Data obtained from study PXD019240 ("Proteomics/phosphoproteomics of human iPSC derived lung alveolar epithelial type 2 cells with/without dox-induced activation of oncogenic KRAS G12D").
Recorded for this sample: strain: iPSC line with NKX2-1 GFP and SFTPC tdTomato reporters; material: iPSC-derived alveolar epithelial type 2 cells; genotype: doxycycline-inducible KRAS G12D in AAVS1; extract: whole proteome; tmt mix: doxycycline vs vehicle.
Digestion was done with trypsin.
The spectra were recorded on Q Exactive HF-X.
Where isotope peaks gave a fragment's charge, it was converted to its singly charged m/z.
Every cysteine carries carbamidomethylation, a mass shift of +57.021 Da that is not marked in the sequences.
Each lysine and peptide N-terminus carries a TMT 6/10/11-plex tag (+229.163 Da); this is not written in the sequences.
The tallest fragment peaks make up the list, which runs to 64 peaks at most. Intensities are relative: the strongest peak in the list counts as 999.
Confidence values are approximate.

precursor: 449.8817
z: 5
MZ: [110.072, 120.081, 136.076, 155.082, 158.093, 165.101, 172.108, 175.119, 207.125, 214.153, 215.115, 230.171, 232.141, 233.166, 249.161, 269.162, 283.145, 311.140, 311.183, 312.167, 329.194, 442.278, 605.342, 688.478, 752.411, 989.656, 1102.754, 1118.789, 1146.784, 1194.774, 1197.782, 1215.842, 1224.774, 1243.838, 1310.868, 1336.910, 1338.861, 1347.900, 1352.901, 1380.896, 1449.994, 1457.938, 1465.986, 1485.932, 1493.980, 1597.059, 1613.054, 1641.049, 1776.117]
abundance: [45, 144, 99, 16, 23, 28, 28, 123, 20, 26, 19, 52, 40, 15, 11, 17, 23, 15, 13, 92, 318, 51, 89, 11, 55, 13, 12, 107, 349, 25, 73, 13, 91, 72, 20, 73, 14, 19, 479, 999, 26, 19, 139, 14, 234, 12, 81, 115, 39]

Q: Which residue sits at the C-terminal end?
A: The residue is arginine (R).

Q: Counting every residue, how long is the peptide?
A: A total of 13 residues.

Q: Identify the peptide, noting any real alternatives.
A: TKTKPHLFYIPGR
Posterior probability: 0.99

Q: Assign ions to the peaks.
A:
175.119: y1
232.141: y2
329.194: y3
165.101: y3++
442.278: y4
605.342: y5
752.411: y6
688.478: b2
1146.784: b4
1243.838: b5
1380.896: b6
1493.980: b7
1641.049: b8
158.093: y1-NH3
215.115: y2-NH3
311.183: y3-H2O
312.167: y3-NH3
1118.789: a4
1215.842: a5
1352.901: a6
1465.986: a7
1613.054: a8
155.082: int(PG)
283.145: int(FY-CO)
311.140: int(FY)
110.072: imm. H
120.081: imm. F
136.076: imm. Y
230.171: intact tag

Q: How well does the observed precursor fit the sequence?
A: The theoretical m/z is 449.8816, which gives an error of +0.3 ppm.

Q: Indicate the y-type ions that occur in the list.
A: y1, y2, y3, y4, y5 and y6.

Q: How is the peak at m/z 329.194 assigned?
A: That peak, m/z 329.194, is y3: the last 3 residues (PGR), charge 1+.